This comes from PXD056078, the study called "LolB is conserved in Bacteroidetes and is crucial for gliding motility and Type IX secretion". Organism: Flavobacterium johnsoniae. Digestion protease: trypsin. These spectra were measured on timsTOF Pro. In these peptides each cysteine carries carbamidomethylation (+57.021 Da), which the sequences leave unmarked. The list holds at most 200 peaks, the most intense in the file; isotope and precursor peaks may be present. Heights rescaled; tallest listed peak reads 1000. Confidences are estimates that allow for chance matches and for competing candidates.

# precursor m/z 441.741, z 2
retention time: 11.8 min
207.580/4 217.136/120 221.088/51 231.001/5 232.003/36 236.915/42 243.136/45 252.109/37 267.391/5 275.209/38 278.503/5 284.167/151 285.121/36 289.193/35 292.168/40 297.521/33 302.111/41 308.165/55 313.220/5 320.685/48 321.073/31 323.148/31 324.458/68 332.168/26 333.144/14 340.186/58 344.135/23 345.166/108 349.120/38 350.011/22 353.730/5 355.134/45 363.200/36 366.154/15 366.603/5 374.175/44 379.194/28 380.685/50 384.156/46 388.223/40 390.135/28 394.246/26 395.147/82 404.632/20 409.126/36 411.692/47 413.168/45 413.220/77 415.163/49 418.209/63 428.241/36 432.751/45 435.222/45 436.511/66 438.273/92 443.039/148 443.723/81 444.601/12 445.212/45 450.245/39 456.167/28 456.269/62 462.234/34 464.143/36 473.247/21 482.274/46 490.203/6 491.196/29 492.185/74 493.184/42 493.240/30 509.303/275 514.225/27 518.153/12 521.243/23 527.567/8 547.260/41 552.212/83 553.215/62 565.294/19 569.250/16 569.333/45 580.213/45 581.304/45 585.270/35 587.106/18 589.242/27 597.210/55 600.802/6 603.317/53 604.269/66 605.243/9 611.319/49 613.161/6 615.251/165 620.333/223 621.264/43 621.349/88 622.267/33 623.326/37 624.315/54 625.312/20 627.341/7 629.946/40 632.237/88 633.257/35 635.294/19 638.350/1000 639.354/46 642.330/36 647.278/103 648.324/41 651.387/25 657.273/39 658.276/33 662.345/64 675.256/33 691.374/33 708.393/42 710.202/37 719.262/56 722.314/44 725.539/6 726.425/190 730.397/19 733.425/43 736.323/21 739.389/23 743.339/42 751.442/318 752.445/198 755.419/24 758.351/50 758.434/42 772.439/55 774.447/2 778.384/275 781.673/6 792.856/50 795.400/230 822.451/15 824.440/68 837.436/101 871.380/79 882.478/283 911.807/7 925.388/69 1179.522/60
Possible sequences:
1. MIEAYKK - 0.99
Share of listed intensity explained: 31%
Cleavages seen: 5 of 6
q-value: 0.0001
Organism: Flavobacterium johnsoniae
Neutral mass: 881.467 Da
Peak annotations: 217.136 [a2], 275.209 [y2], 374.175 [b3], 438.273 [y3], 445.212 [b4], 509.303 [y4], 620.333 [y5-H2O], 638.350 [y5], 639.354 [y5 13C], 733.425 [y6-H2O], 751.442 [y6], 752.445 [y6 13C], 882.478 [prec]